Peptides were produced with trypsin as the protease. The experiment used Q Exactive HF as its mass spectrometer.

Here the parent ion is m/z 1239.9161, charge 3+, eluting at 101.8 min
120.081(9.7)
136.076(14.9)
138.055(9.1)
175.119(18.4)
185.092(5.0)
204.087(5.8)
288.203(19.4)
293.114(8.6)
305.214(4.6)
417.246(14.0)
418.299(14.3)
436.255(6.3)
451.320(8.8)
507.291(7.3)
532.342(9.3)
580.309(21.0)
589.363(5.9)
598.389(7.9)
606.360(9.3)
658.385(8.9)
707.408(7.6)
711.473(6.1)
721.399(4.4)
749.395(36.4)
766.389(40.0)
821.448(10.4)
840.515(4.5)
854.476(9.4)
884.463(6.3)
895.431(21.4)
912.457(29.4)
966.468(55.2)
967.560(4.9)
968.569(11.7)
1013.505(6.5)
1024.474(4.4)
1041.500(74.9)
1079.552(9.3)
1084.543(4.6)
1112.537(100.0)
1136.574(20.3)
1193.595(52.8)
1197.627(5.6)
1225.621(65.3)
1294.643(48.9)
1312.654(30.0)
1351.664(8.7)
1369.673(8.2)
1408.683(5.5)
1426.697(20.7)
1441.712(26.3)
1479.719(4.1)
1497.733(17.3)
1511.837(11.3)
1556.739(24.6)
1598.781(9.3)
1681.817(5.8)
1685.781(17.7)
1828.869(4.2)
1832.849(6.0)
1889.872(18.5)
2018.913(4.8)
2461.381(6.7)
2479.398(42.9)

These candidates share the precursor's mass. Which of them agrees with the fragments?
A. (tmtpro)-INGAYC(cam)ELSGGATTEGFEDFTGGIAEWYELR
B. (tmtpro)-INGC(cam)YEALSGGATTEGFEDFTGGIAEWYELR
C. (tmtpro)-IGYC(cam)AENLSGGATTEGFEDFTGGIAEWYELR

B
Per candidate, the matched b and y ions number 28 for A, 31 for B and 26 for C.

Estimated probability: 0.99
Fragment annotation:
b(7): 1112.537
b(6): 1041.500
b(8): 1225.621
y(7): 966.468
y(10): 1193.595
y(11): 1294.643
y(5): 766.389
b(4): 749.395
b(9): 1312.654
b(5): 912.457
y(12): 1441.712
y(13): 1556.739
y(6): 895.431
y(4): 580.309
b(11): 1426.697
y(9): 1136.574
y(2): 288.203
y(16): 1889.872
y(1): 175.119
y(14): 1685.781
b(12): 1497.733
imm(Y): 136.076
b(1): 418.299
y(3): 417.246
imm(F): 120.081
b(13): 1598.781
b(2): 532.342
y(8): 1079.552
b(10)-H2O: 1351.664
internal YE: 293.114
b(10): 1369.673
a(6): 1013.505
a(5): 884.463
y(15): 1832.849
b(3): 589.363
b(14)-H2O: 1681.817
a(8): 1197.627
b(11)-H2O: 1408.683
y(17): 2018.913
tag ion: 305.214
a(7): 1084.543
b(6)-NH3: 1024.474
a(4): 721.399
b(15): 1828.869
b(12)-H2O: 1479.719